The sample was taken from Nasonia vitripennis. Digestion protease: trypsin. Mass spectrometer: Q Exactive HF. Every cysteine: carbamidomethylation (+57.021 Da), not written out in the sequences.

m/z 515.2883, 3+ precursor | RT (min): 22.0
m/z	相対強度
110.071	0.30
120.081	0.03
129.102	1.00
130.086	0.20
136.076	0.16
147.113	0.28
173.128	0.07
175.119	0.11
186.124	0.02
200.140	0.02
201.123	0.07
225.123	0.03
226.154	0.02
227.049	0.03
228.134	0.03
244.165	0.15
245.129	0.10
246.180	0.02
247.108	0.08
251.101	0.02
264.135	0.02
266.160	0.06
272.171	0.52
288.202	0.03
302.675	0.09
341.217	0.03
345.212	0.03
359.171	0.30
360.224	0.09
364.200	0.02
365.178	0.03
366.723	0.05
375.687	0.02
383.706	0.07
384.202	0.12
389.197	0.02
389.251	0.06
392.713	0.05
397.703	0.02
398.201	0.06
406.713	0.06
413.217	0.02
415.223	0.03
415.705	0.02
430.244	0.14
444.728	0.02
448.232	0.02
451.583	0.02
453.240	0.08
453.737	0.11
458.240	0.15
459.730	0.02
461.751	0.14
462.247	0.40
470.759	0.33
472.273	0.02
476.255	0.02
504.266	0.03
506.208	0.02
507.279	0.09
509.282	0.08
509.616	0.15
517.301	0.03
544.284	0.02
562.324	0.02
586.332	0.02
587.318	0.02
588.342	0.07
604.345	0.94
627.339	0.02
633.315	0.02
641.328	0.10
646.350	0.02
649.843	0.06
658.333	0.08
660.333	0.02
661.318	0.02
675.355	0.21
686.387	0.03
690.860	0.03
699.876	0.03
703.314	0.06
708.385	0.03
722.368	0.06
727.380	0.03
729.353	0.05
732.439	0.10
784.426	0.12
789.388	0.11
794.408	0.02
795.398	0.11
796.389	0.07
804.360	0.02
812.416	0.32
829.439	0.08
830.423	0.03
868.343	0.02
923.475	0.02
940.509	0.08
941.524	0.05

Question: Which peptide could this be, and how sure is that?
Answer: QYRLNHKPFNVK, very high

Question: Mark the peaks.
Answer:
147.11  y1
246.18  y2
360.22  y3
604.35  y5
302.68  y5++
732.44  y6
366.72  y6++
448.23  b3
675.36  b5
812.42  b6
406.71  b6++
940.51  b7
470.76  b7++
649.84  b10++
129.10  y1-H2O
130.09  y1-NH3
587.32  y5-NH3
544.28  b4-NH3
658.33  b5-NH3
794.41  b6-H2O
397.70  b6-H2O++
398.20  b6-NH3++
923.48  b7-NH3
461.75  b7-H2O++
462.25  b7-NH3++
641.33  b10-NH3++
690.86  b11-NH3++
264.14  a2
509.28  prec-H2O+++
509.62  prec-NH3+++
200.14  int LN-CO
226.15  int KP
228.13  int LN
245.13  int PF
266.16  int HK
359.17  int PFN
458.24  int PFNV
110.07  immonium H
120.08  immonium F
136.08  immonium Y

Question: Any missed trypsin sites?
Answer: Yes, 1: after R3.

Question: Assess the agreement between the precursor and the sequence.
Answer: Calculated m/z 515.2879 implies an error of +0.7 ppm.